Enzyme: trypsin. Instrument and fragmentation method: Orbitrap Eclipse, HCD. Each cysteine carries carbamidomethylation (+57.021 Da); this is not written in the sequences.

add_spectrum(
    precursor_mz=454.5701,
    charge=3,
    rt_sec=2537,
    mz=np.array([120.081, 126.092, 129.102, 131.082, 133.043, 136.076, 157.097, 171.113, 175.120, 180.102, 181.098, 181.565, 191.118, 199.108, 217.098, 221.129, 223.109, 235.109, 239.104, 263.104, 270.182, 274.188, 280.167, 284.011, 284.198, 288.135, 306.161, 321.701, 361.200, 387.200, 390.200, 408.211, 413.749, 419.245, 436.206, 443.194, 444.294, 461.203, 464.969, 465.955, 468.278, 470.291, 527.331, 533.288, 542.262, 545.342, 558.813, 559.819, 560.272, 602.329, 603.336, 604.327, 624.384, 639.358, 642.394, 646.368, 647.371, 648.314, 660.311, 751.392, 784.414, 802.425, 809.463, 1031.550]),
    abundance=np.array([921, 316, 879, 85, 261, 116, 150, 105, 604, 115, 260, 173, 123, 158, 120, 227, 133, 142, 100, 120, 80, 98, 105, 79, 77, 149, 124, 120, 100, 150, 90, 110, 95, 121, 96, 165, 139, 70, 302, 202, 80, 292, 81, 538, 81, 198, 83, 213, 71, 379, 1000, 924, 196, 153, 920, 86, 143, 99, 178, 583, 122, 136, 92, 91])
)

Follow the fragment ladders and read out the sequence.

The precursor appears at m/z 454.5701 with charge 3+; its neutral mass is 1360.688 Da.

The y-ion series, read from the C-terminus, with a start of 19.018 (water plus a proton):
y1 175.120: +156.102 = R
y2 274.188: +99.068 = V
y? 444.294: +170.106 = a gap that fits A + V, or G + L/I (order open)
y? 545.342: +101.048 = T
y? 642.394: +97.052 = P
y? 802.425: +160.031 = C(+57.02)
From the last y ion to the whole peptide (MH+): 559.27 = an unresolved gap

Stepping through the b ions from the N-terminus, beginning from a proton (1.007):
b2 263.104: +262.097 = a gap that fits D + F, or M + M (order open)
b4 461.203: +198.099 = a gap that fits P + T (order open)
b5 560.272: +99.069 = V

So far the sequence reads [gap 262.097][gap 198.099]VCPT[gap 170.106]VR, with masses in place of the unread parts.

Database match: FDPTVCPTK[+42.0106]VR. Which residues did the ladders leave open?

The gap of 262.097 is FD, calculated 262.095.
The gap of 198.099 is PT, calculated 198.100.
The gap of 170.106 is K[+42.0106], calculated 170.106.
Calculated mass 1360.681 Da; observed 1360.688 Da.

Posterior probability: 0.99
Peaks accounted for:
120.081	F immonium
642.394	y5
175.120	y1
126.092	K(ac)-NH3 immonium
133.043	C(cam) immonium
545.342	y4
624.384	y5-H2O
443.194	b4-H2O
235.109	a2
444.294	y3
802.425	y6
784.414	y6-H2O
321.701	y5²⁺
263.104	b2
274.188	y2
527.331	y4-H2O
542.262	b5-H2O
560.272	b5
461.203	b4